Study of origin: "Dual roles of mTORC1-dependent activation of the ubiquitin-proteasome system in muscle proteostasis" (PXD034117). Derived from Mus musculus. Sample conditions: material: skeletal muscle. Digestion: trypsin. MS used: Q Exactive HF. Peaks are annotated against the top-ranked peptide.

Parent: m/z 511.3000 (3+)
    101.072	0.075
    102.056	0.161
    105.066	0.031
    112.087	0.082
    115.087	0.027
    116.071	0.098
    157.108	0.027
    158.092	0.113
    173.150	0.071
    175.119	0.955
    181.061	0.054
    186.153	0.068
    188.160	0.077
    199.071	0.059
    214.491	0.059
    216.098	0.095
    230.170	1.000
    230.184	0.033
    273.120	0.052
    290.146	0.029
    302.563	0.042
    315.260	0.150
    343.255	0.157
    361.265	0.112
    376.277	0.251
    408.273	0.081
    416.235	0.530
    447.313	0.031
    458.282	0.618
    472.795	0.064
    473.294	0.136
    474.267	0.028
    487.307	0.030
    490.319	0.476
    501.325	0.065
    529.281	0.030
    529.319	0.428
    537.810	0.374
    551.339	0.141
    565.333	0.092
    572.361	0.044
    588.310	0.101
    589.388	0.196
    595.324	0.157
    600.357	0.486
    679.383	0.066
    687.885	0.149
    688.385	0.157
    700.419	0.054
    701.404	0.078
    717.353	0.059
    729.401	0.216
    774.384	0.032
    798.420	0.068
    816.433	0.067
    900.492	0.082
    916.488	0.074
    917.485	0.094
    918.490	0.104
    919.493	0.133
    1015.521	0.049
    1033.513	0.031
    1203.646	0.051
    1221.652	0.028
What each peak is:
immonium E: 102.06
immonium R-NH3: 112.09
y1-H2O: 157.11
y1-NH3: 158.09
y1: 175.12
intact tag: 230.17
y2-NH3: 273.12
y2: 290.15
a1: 315.26
b1: 343.26
b3 2+: 408.27
b2: 458.28
b4 2+: 472.80
y4: 474.27
y7 2+: 537.81
b6 2+: 565.33
y5: 588.31
y8 2+: 595.32
y6: 717.35
Best candidate: (+229.16)-LDK(+229.16)ENAIDR - 50%; alternatively (+229.16)-LDK(+229.16)ENALDR - 50%
Probably mixed in: (+229.16)-ADIAESQVNK(+229.16) (3+), giving y1 376.28, b2 416.24, y2 490.32, b3 529.32, y3 589.39, b4 600.36, b5 729.40, b6 816.43